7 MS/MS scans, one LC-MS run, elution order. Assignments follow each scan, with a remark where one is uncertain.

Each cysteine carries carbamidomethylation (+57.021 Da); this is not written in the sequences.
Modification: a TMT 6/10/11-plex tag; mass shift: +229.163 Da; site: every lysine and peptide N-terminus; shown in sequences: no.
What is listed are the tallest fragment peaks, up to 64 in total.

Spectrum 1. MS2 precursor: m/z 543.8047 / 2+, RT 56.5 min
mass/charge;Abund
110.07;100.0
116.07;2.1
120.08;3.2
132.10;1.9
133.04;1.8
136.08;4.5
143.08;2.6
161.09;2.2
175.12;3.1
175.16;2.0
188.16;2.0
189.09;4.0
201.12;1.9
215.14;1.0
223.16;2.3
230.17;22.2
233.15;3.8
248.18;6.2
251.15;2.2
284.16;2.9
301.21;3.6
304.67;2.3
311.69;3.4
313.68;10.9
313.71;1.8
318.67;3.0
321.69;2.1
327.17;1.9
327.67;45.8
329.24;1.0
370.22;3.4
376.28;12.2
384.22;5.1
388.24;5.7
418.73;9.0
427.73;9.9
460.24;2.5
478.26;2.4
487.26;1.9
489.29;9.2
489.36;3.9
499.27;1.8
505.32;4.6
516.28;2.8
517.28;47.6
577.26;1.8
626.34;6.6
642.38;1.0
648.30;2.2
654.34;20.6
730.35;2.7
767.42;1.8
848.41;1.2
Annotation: 132.10 [y1 +L]; 233.15 [y2 +T]; 301.21 [b1 +A]; 388.24 [b2 +S]; 517.28 [b3 +E]; 654.34 [b4 +H]; 327.67 [b4^2+]; 767.42 [b5 +L]; 384.22 [b5^2+]; 427.73 [b6^2+ +S]; 478.26 [b7^2+ +T]; 215.14 [y2-H2O]; 499.27 [b3-H2O]; 318.67 [b4-H2O^2+]; 418.73 [b6-H2O^2+]; 489.29 [a3]; 626.34 [a4]; 161.09 [int ST-CO]; 189.09 [int ST]; 201.12 [int LS]; 223.16 [int HL-CO]; 251.15 [int HL]; 110.07 [immonium H]; 230.17 [cleaved tag]
Peptide: ASEHLSTL 0.99
Elemental formula: C44[13C]4H80N11[15N]O16 | Calculated mass: 1085.5920 Da | Explained intensity: 77% | Organism: Felis catus

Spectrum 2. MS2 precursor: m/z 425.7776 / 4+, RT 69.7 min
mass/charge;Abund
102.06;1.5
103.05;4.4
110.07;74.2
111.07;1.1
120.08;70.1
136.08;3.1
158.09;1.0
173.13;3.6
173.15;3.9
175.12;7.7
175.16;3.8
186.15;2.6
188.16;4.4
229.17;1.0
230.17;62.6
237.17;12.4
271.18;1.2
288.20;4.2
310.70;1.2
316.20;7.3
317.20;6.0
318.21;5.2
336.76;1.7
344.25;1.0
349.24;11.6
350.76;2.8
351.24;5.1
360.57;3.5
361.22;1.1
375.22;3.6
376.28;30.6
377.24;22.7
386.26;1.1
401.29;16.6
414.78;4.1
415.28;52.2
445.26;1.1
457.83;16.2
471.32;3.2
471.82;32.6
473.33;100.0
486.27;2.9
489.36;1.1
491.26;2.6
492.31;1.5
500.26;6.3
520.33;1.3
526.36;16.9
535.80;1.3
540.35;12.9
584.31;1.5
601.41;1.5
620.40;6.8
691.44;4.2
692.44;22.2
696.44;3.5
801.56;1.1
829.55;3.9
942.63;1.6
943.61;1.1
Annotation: 376.28 [y1 +K]; 473.33 [y2 +P]; 237.17 [y2^2+]; 620.40 [y3 +F]; 310.70 [y3^2+]; 350.76 [b2^2+ +KL]; 829.55 [b3 +E]; 415.28 [b3^2+]; 471.82 [b4^2+ +L]; 540.35 [b5^2+ +H]; 360.57 [b5^3+]; 801.56 [a3]; 102.06 [immonium E]; 110.07 [immonium H]; 120.08 [immonium F]; 230.17 [cleaved tag]
Peptide: KLELHFPK via the M+1 peak 0.98
Elemental formula: C73[13C]12H138N15[15N]3O17 | Calculated mass: 1698.0801 Da | Explained intensity: 68% | Organism: Felis catus

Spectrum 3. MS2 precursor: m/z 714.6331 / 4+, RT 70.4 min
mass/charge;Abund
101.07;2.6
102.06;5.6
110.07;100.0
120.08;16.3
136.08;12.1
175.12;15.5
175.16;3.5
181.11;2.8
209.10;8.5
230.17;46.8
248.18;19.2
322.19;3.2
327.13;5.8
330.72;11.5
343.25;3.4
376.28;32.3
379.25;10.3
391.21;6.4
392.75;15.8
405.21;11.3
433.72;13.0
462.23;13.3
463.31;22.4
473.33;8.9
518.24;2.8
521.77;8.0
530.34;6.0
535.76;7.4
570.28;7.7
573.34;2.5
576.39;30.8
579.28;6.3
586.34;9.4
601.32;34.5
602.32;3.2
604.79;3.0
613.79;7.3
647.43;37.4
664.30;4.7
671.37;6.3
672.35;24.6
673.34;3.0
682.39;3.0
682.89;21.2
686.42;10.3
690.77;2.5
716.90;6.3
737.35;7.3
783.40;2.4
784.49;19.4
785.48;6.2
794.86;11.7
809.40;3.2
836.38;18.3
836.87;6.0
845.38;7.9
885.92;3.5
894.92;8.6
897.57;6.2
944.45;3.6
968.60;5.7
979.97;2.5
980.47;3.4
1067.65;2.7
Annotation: 376.28 [y1 +K]; 463.31 [y2 +S]; 576.39 [y3 +L]; 647.43 [y4 +A]; 784.49 [y5 +H]; 392.75 [y5^2+]; 897.57 [y6 +L]; 968.60 [y7 +A]; 601.32 [b3 +QQN(deam)]; 672.35 [b4 +A]; 809.40 [b5 +H]; 405.21 [b5^2+]; 433.72 [b6^2+ +G]; 462.23 [b7^2+ +G]; 535.76 [b8^2+ +F]; 579.28 [b9^2+ +S]; 737.35 [b12^2+ +STQ]; 794.86 [b13^2+ +D]; 845.38 [b14^2+ +T]; 894.92 [b15^2+ +V]; 944.45 [b16^2+ +V]; 979.97 [b17^2+ +A]; 570.28 [b9-H2O^2+]; 613.79 [b10-H2O^2+]; 664.30 [b11-H2O^2+]; 836.38 [b14-H2O^2+]; 836.87 [b14-NH3^2+]; 885.92 [b15-H2O^2+]; 181.11 [int AH-CO]; 209.10 [int AH]; 322.19 [int ALH]; 101.07 [immonium Q]; 110.07 [immonium H]; 120.08 [immonium F]; 230.17 [cleaved tag]; 980.47 [b17^2+ isotope]
Peptide: QQN(deam)AHGGFSSTQDTVVALHALSK 0.65; Q(deam)QNAHGGFSSTQDTVVALHALSK 0.25; QQ(deam)NAHGGFSSTQDTVVALHALSK 0.05
These differ only in where the modification sits.
Organism: Felis catus

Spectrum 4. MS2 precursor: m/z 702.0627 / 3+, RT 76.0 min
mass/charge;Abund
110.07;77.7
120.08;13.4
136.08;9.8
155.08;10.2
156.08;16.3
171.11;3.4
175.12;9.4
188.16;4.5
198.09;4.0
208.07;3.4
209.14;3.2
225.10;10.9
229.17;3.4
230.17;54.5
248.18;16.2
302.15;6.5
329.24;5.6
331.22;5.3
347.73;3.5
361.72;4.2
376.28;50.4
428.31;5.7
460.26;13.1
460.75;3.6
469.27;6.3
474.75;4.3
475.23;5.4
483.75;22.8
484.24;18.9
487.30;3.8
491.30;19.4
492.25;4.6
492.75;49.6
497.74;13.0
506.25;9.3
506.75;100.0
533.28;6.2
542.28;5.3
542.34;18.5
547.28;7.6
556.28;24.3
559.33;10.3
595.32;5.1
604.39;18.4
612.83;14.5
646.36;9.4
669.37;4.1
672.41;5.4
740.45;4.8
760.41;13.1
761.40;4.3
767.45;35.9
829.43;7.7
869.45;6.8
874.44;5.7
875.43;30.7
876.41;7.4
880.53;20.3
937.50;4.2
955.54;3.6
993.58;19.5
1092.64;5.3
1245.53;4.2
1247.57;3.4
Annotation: 376.28 [y1 +K]; 491.30 [y2 +D]; 604.39 [y3 +L]; 767.45 [y4 +Y]; 880.53 [y5 +I]; 331.22 [b1 +T]; 460.26 [b2 +E]; 559.33 [b3 +V]; 646.36 [b4 +S]; 760.41 [b5 +N]; 875.43 [b6 +N(deam)]; 506.75 [b7^2+ +H]; 556.28 [b8^2+ +V]; 612.83 [b9^2+ +L]; 669.37 [b10^2+ +I]; 497.74 [b7-H2O^2+]; 547.28 [b8-H2O^2+]; 110.07 [immonium H]; 136.08 [immonium Y]; 230.17 [cleaved tag]
Peptide: TEVSNN(deam)HVLIYLDK 0.65; TEVSN(deam)NHVLIYLDK 0.35
These differ only in where the modification sits.

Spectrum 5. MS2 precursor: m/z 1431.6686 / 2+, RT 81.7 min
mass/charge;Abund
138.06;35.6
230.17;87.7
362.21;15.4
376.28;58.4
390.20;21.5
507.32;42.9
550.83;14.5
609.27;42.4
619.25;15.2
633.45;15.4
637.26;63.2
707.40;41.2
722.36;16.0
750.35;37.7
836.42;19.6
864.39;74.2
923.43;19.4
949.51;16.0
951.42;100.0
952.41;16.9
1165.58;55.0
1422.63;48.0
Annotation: 376.28 [y1 +K]; 507.32 [y2 +M]; 707.40 [y4 +AE]; 949.51 [y6 +IE]; 1165.58 [y8 +SE]; 390.20 [b1 +C]; 637.26 [b3 +CS]; 750.35 [b4 +I]; 864.39 [b5 +N]; 951.42 [b6 +S]; 619.25 [b3-H2O]; 362.21 [a1]; 609.27 [a3]; 923.43 [a6]; 1422.63 [precursor-NH3^2+]; 230.17 [cleaved tag]
Peptide: CCSINSPPLYCDSEIEAEMK via the M+1 peak 0.99
Elemental formula: C114[13C]8H195N27[15N]2O41S4 | Calculated mass: 2860.3157 Da | Explained intensity: 86% | Organism: Felis catus

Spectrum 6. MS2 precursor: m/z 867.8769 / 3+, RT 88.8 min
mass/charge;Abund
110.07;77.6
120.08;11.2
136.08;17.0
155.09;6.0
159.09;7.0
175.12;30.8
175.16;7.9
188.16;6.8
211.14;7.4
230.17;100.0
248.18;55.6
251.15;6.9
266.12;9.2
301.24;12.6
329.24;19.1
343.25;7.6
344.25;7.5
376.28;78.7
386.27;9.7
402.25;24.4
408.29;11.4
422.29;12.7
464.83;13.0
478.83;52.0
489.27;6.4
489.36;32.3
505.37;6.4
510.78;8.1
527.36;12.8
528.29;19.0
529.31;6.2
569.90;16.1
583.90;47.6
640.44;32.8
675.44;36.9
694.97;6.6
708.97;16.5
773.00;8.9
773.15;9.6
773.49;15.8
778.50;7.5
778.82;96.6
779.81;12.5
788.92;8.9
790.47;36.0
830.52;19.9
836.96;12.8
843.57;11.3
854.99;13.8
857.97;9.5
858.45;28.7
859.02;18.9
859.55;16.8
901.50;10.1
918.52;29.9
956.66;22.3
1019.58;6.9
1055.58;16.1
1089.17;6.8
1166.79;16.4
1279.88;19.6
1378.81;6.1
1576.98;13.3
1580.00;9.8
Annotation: 376.28 [y1 +K]; 489.36 [y2 +I]; 773.49 [y10^2+]; 830.52 [y11^2+ +N]; 251.15 [b2^2+ +DR]; 1055.58 [b7]; 528.29 [b7^2+]; 230.17 [cleaved tag]
Peptide: DRVVIENVGTKSELIIK via the M+1 peak 0.45

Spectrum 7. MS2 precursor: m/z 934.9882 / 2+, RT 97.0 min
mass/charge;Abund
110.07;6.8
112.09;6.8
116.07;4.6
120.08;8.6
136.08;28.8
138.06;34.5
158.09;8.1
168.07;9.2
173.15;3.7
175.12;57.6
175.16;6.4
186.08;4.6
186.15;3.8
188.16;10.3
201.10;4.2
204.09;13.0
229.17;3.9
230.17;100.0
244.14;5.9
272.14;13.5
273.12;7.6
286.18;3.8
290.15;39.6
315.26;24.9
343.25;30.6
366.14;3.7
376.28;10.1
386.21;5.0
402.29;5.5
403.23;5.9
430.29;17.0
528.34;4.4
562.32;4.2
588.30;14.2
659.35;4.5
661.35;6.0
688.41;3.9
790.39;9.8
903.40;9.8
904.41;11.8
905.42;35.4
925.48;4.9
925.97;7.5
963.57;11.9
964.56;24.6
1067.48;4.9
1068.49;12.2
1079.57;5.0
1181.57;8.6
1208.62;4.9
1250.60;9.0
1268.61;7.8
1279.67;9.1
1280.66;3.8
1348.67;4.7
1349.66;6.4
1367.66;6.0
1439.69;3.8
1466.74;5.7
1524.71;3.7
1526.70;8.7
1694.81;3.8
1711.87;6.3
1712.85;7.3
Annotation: 175.12 [y1 +R]; 290.15 [y2 +N(deam)]; 403.23 [y3 +L]; 688.41 [y6 +SVV]; 964.56 [y8 +YL]; 1079.57 [y9 +D]; 1208.62 [y10 +E]; 1279.67 [y11 +A]; 1439.69 [y12 +C]; 1526.70 [y13 +S]; 343.25 [b1 +L]; 430.29 [b2 +S]; 661.35 [b4 +CA]; 790.39 [b5 +E]; 905.42 [b6 +D]; 1068.49 [b7 +Y]; 1181.57 [b8 +L]; 1268.61 [b9 +S]; 1367.66 [b10 +V]; 1466.74 [b11 +V]; 158.09 [y1-NH3]; 272.14 [y2-H2O]; 273.12 [y2-NH3]; 386.21 [y3-NH3]; 1250.60 [b9-H2O]; 1349.66 [b10-H2O]; 315.26 [a1]; 402.29 [a2]; 562.32 [a3]; 925.97 [precursor-H2O^2+]; 286.18 [int SVV]; 112.09 [immonium R-NH3]; 136.08 [immonium Y]; 230.17 [cleaved tag]
Peptide: LSCAEDYLSVVLN(deam)R 0.99
Elemental formula: C78[13C]4H134N19[15N]O27S | Calculated mass: 1867.9553 Da | Explained intensity: 70% | Organism: Felis catus

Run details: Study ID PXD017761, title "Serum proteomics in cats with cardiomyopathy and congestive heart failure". The analysed material came from Felis catus. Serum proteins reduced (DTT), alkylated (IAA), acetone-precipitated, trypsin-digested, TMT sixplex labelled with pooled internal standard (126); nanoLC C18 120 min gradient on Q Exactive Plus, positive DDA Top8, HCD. Experimental condition: material: serum. Proteins were digested with trypsin.